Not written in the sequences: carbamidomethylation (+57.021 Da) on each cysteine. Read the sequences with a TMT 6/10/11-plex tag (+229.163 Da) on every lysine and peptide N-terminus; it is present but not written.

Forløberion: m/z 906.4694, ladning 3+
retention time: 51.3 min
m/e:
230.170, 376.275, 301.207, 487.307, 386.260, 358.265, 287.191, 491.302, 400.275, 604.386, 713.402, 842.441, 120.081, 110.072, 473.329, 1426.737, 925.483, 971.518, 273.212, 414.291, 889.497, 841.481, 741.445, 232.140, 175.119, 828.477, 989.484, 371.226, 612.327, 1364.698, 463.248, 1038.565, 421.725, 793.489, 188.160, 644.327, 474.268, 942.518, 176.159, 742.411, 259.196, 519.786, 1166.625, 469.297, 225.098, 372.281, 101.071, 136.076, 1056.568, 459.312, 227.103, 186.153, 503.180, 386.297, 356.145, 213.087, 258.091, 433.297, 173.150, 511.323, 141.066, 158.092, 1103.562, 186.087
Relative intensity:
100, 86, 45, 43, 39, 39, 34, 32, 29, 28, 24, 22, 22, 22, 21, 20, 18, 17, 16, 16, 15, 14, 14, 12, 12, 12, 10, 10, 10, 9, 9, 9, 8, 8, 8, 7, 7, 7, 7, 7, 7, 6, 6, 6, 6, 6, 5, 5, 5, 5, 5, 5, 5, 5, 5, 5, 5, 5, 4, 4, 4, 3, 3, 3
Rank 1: AVSPEEM(+15.99)LQGFLNNNSHLDK (confidence 0.99)
Mods: oxidation on M7 | Molecular formula: C112[13C]8H191N29[15N]2O38S | Calculated mass: 2716.3896 Da | Mass error: -1.2 ppm | Bonds covered: 13 of 19 | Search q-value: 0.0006 | Species: Mus musculus | Observed mass: 2716.386 Da
Fragment assignments: 230.170: intact tag, 376.275: y1, 301.207: b1, 487.307: b3, 358.265: y1-H2O, 491.302: y2, 400.275: b2, 604.386: y3, 713.402: b5, 842.441: b6, 120.081: imm(F), 110.072: imm(H), 925.483: b7-CH4SO, 273.212: a1, 741.445: y4, 828.477: y5, 989.484: b7, 371.226: y4^2, 463.248: y6-NH3^2, 1038.565: b8-CH4SO, 942.518: y6, 1166.625: b9-CH4SO, 469.297: b3-H2O, 225.098: int. SH, 372.281: a2, 101.071: imm(Q), 1056.568: y7, 459.312: a3, 227.103: int. PE, 503.180: int. PEEM(+15.99), 356.145: int. PEE, 158.092: int. QG-CO, 186.087: int. QG

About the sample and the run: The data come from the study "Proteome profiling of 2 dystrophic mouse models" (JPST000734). The material is from Mus musculus. Conditions of this sample: strain: C57BL/6 background; material: tibialis anterior muscle; health: mixed: healthy and Duchenne muscular dystrophy models; multiplexed genotypes: wild type, mdx, mdx52 (3 mice each); fraction: IEF fraction 58. Digested with trypsin. The measurements used Q Exactive as the mass spectrometer and HCD for fragmentation.